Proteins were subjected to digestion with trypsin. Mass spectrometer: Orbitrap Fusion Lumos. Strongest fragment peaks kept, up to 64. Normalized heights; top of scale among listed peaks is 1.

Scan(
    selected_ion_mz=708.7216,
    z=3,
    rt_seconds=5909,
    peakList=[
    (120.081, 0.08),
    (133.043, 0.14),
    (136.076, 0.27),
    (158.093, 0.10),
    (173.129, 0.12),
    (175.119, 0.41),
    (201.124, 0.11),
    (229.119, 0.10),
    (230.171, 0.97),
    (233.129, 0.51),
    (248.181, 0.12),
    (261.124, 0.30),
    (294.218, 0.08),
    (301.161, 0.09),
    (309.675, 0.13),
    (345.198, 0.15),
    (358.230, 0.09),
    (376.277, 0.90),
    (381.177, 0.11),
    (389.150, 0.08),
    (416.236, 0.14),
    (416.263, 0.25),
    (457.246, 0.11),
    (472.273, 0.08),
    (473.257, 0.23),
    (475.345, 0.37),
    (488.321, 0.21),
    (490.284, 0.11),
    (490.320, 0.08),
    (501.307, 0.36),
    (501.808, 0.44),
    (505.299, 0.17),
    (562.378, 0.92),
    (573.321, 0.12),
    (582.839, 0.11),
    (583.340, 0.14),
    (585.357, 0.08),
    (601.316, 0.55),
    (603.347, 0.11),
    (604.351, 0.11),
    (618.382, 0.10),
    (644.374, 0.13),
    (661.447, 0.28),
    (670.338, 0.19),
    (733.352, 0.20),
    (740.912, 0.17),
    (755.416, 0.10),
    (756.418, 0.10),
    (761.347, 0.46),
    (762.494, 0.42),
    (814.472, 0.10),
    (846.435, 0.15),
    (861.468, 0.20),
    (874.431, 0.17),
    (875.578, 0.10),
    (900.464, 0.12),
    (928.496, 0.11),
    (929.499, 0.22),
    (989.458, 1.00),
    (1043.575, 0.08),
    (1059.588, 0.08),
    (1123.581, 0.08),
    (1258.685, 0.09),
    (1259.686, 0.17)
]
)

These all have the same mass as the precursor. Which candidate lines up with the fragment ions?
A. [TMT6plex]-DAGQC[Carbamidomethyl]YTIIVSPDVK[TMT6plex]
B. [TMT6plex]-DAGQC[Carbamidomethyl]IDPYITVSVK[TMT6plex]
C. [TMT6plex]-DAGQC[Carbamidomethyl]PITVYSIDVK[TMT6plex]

Pick B, [TMT6plex]-DAGQC[Carbamidomethyl]IDPYITVSVK[TMT6plex]. Match counts for b and y ions: 7 for A, 13 for B and 7 for C.

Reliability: almost certain
Ions assigned: immonium C(cam) at 133.043 | immonium Y at 136.076 | int TV-CO at 173.129 | int TV at 201.124 | int ID at 229.119 | tag ion at 230.171 | int PY-CO at 233.129 | int PY at 261.124 | b1 at 345.198 | y1 at 376.277 | int C[Carbamidomethyl]ID at 389.150 | b2 at 416.236 | b3 at 473.257 | y2 at 475.345 | y3 at 562.378 | a4 at 573.321 | b4 at 601.316 | y4 at 661.447 | a5 at 733.352 | b5 at 761.347 | y5 at 762.494 | a6 at 846.435 | b6 at 874.431 | y6 at 875.578 | b7 at 989.458